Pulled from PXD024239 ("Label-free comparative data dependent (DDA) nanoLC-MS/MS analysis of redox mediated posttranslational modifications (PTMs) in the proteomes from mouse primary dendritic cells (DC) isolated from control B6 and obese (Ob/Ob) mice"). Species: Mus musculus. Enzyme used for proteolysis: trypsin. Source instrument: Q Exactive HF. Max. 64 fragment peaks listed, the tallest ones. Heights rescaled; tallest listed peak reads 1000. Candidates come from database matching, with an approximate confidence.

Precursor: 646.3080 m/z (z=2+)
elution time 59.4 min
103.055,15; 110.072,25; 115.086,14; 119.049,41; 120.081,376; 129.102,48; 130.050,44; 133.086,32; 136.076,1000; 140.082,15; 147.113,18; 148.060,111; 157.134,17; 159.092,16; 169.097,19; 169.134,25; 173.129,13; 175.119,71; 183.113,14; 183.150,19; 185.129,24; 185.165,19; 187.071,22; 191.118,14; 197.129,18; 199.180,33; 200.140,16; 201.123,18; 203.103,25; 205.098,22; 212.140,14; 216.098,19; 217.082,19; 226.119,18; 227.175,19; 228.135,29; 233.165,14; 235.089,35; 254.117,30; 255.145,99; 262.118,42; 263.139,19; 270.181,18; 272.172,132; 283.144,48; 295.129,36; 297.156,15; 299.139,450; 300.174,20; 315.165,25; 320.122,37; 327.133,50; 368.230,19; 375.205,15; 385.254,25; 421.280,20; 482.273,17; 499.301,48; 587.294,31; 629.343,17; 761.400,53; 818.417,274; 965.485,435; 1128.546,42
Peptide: YYFGDFNLPR (0.99)
Elemental formula: C63H82N14O16 | Theoretical neutral mass: 1290.6033 Da | Precursor mass error: -1.5 ppm | Backbone bonds with an ion: 8 of 9 | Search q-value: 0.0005 | Organism: Mus musculus | Observed mass: 1290.601 Da | Residues whose order the peaks leave open: D5-F6
Peak identities: 120.081 [immonium F]; 136.076 [immonium Y]; 175.119 [y(1)+]; 200.140 [internal NL-CO]; 205.098 [internal FG]; 228.135 [internal NL]; 255.145 [y(2)-NH3+]; 262.118 [internal FN]; 272.172 [y(2)+]; 299.139 [a(2)+]; 320.122 [internal FGD]; 327.133 [b(2)+]; 368.230 [y(3)-NH3+]; 375.205 [internal FNL]; 385.254 [y(3)+]; 482.273 [y(4)-NH3+]; 499.301 [y(4)+]; 629.343 [y(5)-NH3+]; 761.400 [y(6)+]; 818.417 [y(7)+]; 965.485 [y(8)+]; 1128.546 [y(9)+]